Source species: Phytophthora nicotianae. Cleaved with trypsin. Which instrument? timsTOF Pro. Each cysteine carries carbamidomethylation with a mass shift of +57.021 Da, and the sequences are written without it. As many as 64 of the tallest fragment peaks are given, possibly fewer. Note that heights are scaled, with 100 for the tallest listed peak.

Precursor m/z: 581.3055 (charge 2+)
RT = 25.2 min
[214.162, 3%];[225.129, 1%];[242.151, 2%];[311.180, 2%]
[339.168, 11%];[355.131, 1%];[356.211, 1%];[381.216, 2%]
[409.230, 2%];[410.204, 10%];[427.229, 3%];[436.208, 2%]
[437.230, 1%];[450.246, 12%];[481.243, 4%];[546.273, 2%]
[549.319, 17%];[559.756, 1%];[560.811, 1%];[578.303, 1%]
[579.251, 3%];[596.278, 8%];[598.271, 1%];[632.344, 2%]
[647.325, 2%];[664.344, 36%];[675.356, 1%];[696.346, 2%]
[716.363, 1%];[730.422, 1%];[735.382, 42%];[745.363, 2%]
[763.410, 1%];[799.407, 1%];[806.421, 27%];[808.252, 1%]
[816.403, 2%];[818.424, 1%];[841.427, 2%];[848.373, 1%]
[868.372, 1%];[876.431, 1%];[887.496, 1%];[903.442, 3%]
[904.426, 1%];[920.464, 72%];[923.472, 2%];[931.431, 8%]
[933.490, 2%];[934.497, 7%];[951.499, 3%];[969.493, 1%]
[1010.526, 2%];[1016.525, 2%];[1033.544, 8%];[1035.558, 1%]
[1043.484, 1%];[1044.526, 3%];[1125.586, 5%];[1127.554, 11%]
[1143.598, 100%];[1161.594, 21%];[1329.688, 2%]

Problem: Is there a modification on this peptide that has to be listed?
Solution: No, none to report.

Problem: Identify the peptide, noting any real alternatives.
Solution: QINAADVFGAR [almost certain]

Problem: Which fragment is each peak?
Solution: 242.15 (b2) | 339.17 (b3-NH3) | 410.20 (b4-NH3) | 427.23 (b4) | 450.25 (y4) | 481.24 (b5-NH3) | 549.32 (y5) | 596.28 (b6-NH3) | 647.33 (y6-NH3) | 664.34 (y6) | 735.38 (y7) | 806.42 (y8) | 841.43 (b8-H2O) | 903.44 (y9-NH3) | 920.46 (y9) | 969.49 (b10-H2O) | 1016.53 (y10-NH3) | 1033.54 (y10)

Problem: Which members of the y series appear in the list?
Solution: y4, y5, y6, y7, y8, y9 and y10.

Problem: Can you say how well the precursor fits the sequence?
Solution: Calculation gives m/z 581.3042, hence an error of +2.3 ppm.